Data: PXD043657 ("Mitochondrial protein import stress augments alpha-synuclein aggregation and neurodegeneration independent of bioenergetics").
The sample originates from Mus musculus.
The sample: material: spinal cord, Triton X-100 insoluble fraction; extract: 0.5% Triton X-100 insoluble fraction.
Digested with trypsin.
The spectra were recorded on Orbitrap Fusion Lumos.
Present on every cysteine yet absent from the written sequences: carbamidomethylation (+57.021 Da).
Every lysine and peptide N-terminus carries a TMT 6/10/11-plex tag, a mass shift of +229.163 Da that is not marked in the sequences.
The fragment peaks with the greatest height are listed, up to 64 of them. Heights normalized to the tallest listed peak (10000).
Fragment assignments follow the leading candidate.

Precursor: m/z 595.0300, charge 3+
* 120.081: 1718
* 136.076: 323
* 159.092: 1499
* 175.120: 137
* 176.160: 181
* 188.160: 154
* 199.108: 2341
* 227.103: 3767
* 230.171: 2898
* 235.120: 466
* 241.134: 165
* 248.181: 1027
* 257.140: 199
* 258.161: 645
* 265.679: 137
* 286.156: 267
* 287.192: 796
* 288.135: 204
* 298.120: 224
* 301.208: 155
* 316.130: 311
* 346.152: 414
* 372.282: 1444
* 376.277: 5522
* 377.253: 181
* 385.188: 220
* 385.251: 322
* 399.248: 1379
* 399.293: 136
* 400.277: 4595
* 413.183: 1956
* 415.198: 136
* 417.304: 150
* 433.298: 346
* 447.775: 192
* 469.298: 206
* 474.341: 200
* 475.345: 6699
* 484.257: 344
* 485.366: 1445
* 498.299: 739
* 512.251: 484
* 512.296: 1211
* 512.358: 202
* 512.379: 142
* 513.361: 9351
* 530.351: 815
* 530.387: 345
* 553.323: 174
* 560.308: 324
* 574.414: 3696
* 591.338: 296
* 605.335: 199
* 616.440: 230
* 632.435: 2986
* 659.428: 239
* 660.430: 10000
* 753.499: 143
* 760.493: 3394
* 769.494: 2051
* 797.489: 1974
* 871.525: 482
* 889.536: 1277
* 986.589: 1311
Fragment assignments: y1 +K at 376.28, y2 +V at 475.35, y3 +V at 574.41, y4 +W at 760.49, y5 +E at 889.54, y6 +P at 986.59, b1 +G at 287.19, b2 +L at 400.28, b3 +L at 513.36, b4 +F at 660.43, b5 +H at 797.49, b5^2+ at 399.25, b6^2+ +P at 447.78, b7^2+ +E at 512.30, b8^2+ +W at 605.34, y5-18 at 871.53, y7-18^2+ at 553.32, a2 at 372.28, a3 at 485.37, a4 at 632.44, a5 at 769.49, int PE-28 at 199.11, int PE at 227.10, int HP at 235.12, int WV-28 at 258.16, int WV at 286.16, int EW-28 at 288.14, int EW-18 at 298.12, int EW at 316.13, int PEW at 413.18, int EWV at 415.20, int PEWV at 512.25, F immonium at 120.08, W immonium at 159.09, whole tag at 230.17
Candidate sequences:
* GLLFHPEWVVK, 99%
Modified residues: only the fixed ones
Explained intensity: 90%
From protein: Transportin-2 (Tnpo2, Q99LG2)
Residues: 401-411
Observed mass: 1782.068 Da
Order not shown by the fragments: none